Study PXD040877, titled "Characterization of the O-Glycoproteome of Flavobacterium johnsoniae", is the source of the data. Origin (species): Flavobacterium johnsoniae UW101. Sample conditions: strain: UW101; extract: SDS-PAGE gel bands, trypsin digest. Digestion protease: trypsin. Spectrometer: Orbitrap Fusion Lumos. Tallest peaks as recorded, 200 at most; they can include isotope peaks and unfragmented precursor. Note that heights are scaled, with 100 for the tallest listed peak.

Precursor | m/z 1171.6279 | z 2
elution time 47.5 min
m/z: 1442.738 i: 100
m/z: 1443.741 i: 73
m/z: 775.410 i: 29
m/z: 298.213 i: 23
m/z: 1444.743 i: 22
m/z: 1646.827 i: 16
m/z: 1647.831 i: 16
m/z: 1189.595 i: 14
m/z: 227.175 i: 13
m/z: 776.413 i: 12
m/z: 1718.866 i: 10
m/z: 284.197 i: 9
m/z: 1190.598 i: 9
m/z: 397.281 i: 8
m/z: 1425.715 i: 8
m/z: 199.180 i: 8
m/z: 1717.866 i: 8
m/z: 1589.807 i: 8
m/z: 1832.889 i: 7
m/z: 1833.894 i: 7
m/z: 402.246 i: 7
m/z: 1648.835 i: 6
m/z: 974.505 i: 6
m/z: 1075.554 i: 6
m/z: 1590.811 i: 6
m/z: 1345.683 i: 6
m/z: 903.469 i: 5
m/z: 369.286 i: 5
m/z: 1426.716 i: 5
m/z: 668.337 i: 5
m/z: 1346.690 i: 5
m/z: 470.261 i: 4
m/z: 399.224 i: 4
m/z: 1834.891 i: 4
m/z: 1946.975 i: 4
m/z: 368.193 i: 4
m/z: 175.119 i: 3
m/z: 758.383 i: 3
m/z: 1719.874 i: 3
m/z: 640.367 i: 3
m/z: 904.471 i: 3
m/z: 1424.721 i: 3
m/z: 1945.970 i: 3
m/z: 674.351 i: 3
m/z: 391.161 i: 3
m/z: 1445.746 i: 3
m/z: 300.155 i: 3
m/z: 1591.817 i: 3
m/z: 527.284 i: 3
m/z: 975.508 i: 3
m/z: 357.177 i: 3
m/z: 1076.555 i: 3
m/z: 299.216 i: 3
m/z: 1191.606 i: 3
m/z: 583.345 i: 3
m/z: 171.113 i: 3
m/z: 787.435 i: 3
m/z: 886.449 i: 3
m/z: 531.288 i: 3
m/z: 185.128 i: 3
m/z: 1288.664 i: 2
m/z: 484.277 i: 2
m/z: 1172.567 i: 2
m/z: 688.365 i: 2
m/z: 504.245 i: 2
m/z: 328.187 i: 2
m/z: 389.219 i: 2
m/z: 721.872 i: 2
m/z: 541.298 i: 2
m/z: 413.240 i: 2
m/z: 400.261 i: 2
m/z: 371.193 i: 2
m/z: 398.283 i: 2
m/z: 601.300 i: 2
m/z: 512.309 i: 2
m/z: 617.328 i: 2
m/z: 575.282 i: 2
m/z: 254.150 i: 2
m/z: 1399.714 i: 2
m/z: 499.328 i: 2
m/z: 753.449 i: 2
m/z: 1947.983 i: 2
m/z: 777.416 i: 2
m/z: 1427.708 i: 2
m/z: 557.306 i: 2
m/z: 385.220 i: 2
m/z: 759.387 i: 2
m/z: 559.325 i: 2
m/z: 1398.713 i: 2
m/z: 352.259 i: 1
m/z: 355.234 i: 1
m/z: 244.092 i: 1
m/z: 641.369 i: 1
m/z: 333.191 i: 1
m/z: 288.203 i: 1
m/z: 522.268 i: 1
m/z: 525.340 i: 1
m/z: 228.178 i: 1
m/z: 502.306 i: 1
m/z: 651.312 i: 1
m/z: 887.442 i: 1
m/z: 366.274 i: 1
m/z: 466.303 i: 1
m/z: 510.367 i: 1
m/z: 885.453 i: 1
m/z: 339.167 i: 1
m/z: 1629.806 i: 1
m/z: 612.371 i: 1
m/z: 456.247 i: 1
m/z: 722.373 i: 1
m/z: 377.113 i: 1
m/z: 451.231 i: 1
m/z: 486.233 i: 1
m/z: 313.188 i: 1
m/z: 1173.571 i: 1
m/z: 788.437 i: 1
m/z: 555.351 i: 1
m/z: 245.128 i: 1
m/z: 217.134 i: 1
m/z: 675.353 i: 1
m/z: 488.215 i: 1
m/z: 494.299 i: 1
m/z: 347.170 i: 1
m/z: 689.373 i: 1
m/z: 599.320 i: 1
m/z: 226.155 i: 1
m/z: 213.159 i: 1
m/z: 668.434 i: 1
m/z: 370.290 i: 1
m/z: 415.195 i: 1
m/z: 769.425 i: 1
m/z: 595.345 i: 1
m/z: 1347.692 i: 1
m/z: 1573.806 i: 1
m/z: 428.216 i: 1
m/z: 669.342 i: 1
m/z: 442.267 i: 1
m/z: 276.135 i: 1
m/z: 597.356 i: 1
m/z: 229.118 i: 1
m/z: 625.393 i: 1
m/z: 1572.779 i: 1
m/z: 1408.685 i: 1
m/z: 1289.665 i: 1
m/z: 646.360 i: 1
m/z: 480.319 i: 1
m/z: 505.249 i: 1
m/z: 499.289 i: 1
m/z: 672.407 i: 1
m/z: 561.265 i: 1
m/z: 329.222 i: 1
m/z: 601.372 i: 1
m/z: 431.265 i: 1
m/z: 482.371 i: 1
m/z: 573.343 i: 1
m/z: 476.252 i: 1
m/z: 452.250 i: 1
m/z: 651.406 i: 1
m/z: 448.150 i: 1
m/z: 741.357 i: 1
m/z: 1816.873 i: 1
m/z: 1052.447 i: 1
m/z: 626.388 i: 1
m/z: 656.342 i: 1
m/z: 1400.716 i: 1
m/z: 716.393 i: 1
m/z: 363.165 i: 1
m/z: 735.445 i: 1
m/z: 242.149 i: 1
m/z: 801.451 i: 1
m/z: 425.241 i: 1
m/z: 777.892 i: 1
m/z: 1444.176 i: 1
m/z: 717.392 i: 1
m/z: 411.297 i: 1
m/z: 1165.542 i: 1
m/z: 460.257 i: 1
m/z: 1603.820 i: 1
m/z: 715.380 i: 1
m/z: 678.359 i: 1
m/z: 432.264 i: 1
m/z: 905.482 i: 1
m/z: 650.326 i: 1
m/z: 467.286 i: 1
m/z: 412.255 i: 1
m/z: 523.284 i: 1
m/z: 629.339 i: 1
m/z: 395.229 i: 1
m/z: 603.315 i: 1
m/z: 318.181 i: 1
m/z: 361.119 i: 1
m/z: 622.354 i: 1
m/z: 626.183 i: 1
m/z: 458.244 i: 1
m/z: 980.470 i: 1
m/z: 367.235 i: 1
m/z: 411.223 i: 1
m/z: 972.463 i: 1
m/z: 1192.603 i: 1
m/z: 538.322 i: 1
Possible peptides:
- IIAVLDAGFPGVNTAQPFENLR (99%)
Modified residues: none
Molecular formula: C107H168N28O31
Precursor error: -0.8 ppm
Intensity explained: 81%
Backbone bonds with an ion: 20 of 21
Taxon: Flavobacterium johnsoniae
Order not fixed by the main ion series: none
Explained peaks:
ion	m/z
internal AV	171.113
y1	175.119
internal IA	185.128
a2	199.180
internal VL	213.159
internal FP-CO	217.134
b2	227.175
b2 M+1	228.178
internal LD	229.118
internal EN	244.092
internal FP	245.128
internal PGV	254.150
internal AGF	276.135
internal IAV	284.197
y2	288.203
b3	298.213
b3 M+1	299.216
internal LDA	300.155
internal VLD	328.187
internal ENL-H2O	339.167
internal ENL	357.177
internal PGVN	368.193
a4	369.286
a4 M+1	370.290
y3-NH3	385.220
internal FEN	391.161
b4	397.281
b4 M+1	398.283
internal AVLD	399.224
y3	402.246
internal NTAQ	415.195
a5	482.371
internal PFEN	488.215
internal FENL	504.245
internal FENL M+1	505.249
b5	510.367
y4	531.288
internal PFENL	601.300
b6	625.393
y5	678.359
y13++	721.872
y13++ M+1	722.373
b8-H2O	735.445
b8	753.449
y6-NH3	758.383
y6-NH3 M+1	759.387
y6	775.410
y6 M+1	776.413
y6 M+2	777.416
y7-H2O	885.453
y7-NH3	886.449
y7	903.469
y7 M+1	904.471
y7 M+2	905.482
y8	974.505
y8 M+1	975.508
y9	1075.554
y9 M+1	1076.555
y10	1189.595
y10 M+1	1190.598
y10 M+2	1191.606
y10 M+3	1192.603
y11	1288.664
y11 M+1	1289.665
y12	1345.683
y12 M+1	1346.690
y12 M+2	1347.692
y13-H2O	1424.721
y13-NH3	1425.715
y13-NH3 M+1	1426.716
y13-NH3 M+2	1427.708
y13	1442.738
y13 M+1	1443.741
y13 M+2	1444.743
y13 M+3	1445.746
y14-NH3	1572.779
y14	1589.807
y14 M+1	1590.811
y14 M+2	1591.817
y15-NH3	1629.806
y15	1646.827
y15 M+1	1647.831
y15 M+2	1648.835
y16	1717.866
y16 M+1	1718.866
y16 M+2	1719.874
y17	1832.889
y17 M+1	1833.894
y17 M+2	1834.891
y18	1945.970
y18 M+1	1946.975
y18 M+2	1947.983